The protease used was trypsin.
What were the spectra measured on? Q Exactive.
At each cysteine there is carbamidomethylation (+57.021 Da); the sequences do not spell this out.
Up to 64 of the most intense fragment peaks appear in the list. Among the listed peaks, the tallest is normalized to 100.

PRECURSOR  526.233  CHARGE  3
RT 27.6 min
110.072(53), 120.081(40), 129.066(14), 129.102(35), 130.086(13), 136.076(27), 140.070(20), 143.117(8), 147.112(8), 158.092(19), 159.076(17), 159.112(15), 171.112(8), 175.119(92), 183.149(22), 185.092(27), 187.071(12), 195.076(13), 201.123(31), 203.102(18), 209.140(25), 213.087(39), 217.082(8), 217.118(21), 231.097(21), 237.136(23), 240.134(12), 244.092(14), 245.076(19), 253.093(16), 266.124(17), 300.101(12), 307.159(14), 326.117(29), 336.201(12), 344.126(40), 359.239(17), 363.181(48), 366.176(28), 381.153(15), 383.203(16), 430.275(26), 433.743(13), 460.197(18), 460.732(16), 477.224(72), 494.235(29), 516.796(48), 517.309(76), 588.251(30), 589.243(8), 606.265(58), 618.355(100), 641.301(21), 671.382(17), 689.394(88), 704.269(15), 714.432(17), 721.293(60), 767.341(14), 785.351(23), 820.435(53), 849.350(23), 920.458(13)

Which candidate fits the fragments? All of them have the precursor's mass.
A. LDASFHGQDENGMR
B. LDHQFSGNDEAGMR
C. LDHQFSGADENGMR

LDHQFSGADENGMR, choice C. Counting the matched b and y ions gives 6 for A, 8 for B and 10 for C.

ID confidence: 99%
Ions assigned:
- 175.119: y(1)
- 477.224: y(4)
- 721.293: y(6)
- 606.265: y(5)
- 110.072: immonium H
- 363.181: y(3)
- 120.081: immonium F
- 201.123: a(2)
- 588.251: y(5)-H2O
- 494.235: b(4)
- 366.176: b(3)
- 849.350: y(8)
- 785.351: b(7)
- 641.301: b(5)
- 158.092: y(1)-NH3
- 460.197: y(4)-NH3
- 704.269: y(6)-NH3
- 381.153: int(DHQ)
- 767.341: b(7)-H2O
- 244.092: int(GAD)
- 589.243: y(5)-NH3